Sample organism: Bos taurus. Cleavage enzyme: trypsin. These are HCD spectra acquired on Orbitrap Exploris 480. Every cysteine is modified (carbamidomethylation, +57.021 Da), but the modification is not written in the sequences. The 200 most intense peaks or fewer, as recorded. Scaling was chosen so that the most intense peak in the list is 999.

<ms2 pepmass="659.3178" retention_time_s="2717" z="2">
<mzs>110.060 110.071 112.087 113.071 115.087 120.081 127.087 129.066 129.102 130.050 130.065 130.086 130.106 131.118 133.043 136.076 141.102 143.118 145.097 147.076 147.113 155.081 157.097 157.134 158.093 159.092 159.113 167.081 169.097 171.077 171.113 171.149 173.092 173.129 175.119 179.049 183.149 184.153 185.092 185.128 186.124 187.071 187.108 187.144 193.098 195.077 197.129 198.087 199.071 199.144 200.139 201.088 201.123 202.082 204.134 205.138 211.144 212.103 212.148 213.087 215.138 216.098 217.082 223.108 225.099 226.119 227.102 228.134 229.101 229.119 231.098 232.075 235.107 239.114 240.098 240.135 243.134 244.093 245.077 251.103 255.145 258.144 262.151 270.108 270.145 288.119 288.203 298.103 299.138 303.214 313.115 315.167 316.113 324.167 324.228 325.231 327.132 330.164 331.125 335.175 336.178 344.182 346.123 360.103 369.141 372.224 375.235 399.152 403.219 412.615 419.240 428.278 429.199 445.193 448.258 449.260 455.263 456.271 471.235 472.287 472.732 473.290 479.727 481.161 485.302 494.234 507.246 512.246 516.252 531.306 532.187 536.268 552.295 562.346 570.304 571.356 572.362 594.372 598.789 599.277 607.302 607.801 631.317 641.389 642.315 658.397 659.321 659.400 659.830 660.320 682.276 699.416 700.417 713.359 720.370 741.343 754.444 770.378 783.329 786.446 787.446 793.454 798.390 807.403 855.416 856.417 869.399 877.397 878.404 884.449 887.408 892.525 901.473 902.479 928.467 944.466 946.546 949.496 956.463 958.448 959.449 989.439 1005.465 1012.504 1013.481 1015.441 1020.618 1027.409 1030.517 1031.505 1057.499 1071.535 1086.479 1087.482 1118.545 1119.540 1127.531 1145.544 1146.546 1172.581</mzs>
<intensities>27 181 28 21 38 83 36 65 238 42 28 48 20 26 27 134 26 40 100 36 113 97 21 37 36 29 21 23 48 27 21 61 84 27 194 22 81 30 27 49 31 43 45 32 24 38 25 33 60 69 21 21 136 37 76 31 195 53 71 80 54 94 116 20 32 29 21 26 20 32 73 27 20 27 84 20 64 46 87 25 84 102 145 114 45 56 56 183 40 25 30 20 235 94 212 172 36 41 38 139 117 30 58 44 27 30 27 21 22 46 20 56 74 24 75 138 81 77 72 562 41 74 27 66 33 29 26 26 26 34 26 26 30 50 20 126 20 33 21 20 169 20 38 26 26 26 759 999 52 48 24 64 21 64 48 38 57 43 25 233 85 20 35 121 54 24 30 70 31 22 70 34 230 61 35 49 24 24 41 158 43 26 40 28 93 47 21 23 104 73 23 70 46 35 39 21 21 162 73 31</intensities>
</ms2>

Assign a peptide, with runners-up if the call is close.
ATDEDSQVPSIR [firm, 99%]

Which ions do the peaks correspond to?
659.321 [precursor²⁺] | 472.287 [y4] | 786.446 [y7] | 901.473 [y8] | 175.119 [y1] | 1145.544 [y10] | 571.356 [y5] | 270.108 [b3-H2O] | 1030.517 [y9] | 145.097 [a2] | 155.081 [b2-H2O] | 1013.481 [y9-NH3] | 787.446 [y7+i] | 173.092 [b2] | 455.263 [y4-NH3] | 473.290 [y4+i] | 1146.546 [y10+i] | 699.416 [y6] | 902.479 [y8+i] | 346.123 [int(TDE)] | 288.203 [y2] | 288.119 [b3] | 360.103 [int(DED)] | 331.125 [int(DSQ)] | 158.093 [y1-NH3] | 313.115 [int(DSQ-H2O)] | 112.087 [imm. R-NH3] | 1012.504 [y9-H2O] | 375.235 [y3] | 507.246 [y9-NH3²⁺] | 532.187 [b5] | 884.449 [y8-NH3] | 399.152 [b4-H2O] | 1127.531 [y10-H2O] | 700.417 [y6+i] | 572.362 [y5+i] | 315.167 [int(SQV)]

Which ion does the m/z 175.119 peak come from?
The peak at m/z 175.119 is y1: the last residue (R), charge 1+.